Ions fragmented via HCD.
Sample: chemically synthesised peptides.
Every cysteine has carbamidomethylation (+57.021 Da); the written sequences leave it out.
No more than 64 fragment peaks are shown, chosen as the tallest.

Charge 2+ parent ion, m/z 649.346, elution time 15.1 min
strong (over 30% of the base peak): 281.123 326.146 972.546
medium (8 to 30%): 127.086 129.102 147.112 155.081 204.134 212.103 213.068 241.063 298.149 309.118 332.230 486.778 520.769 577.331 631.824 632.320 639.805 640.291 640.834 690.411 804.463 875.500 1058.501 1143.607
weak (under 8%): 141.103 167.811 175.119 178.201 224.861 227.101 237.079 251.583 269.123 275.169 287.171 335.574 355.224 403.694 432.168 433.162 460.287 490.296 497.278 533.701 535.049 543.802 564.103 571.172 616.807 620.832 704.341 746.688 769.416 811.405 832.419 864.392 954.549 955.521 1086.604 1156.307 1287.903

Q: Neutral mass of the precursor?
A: 1296.677 Da, the result of (m/z minus 1.00728) times 2.

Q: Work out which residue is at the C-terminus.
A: K, lysine.

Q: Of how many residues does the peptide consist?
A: It contains 14 residues.

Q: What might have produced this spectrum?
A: {"GPGNPANLSGTKGK": "99%"}

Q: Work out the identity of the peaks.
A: 972.546 is y10; 326.146 is b4; 640.834 is parent-NH3^2; 129.102 is y1-H2O; 204.134 is y2; 127.086 is a2; 155.081 is b2; 804.463 is y8; 486.778 is y10^2; 298.149 is a4; 1143.607 is y12; 875.500 is y9; 147.112 is y1; 309.118 is b4-NH3; 690.411 is y7; 577.331 is y6; 212.103 is b3; 332.230 is y3; 543.802 is y11^2; 1086.604 is y11; 269.123 is int PGN; 490.296 is y5; 954.549 is y10-H2O; 620.832 is y13^2; 704.341 is b8-NH3; 287.171 is int GTK; 955.521 is y10-NH3

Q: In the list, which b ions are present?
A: b2, b3 and b4.